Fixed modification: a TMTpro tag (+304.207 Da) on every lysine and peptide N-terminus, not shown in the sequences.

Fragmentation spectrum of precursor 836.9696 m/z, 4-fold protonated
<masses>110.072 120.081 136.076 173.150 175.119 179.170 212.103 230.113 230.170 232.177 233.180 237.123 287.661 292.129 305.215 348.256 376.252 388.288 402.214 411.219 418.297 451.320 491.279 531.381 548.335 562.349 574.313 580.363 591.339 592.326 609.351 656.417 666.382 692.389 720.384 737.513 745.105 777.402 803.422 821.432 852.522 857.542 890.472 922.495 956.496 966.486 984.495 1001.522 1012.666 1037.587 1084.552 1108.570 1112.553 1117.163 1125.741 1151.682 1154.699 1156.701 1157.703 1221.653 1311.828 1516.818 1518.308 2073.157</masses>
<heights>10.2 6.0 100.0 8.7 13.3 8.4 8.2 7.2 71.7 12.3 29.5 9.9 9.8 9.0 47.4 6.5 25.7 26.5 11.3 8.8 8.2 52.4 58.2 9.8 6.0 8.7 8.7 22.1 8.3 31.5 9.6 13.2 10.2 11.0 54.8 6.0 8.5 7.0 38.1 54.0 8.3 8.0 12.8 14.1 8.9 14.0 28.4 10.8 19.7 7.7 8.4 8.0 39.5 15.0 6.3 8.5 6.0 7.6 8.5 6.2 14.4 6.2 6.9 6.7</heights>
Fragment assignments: Y immonium (136.076) | int. TQ-H2O (212.103) | int. TQ (230.113) | int. YQ (292.129) | tag ion (305.215) | a1 (348.256) | b1 (376.252) | y1 (451.320) | b2 (491.279) | int. KD (548.335) | y2-H2O (562.349) | b3-H2O (574.313) | y2 (580.363) | b3 (592.326) | y5++ (656.417) | a4 (692.389) | b4 (720.384) | y10+++ (745.105) | b5-H2O (803.422) | b5 (821.432) | int. PYNKD (922.495) | a6 (956.496) | b6-H2O (966.486) | b6 (984.495) | y3 (1012.666) | a7 (1084.552) | int. PYNKDW (1108.570) | b7 (1112.553) | y10++ (1117.163) | y4 (1125.741) | y5 (1311.828)
ID: ADTQTYQPYNKDWIKEK
Est. probability: 99%
Not ruled out: none
Matched intensity: 66%
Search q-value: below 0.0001
Source protein: Enhancer of rudimentary homolog (ERH, P84090)
Position in protein: 74-90
Species: Homo sapiens
Neutral mass: 3343.849 Da
Order taken from the database: P8-D12

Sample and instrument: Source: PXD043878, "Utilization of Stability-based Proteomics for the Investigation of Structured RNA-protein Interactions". Sample: Homo sapiens. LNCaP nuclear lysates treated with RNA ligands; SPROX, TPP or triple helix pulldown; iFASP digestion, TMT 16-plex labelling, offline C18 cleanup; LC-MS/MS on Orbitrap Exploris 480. Sample conditions: strain: LNCaP; material: nuclear lysate. Digestion was done with trypsin. These are HCD spectra acquired on Orbitrap Exploris 480.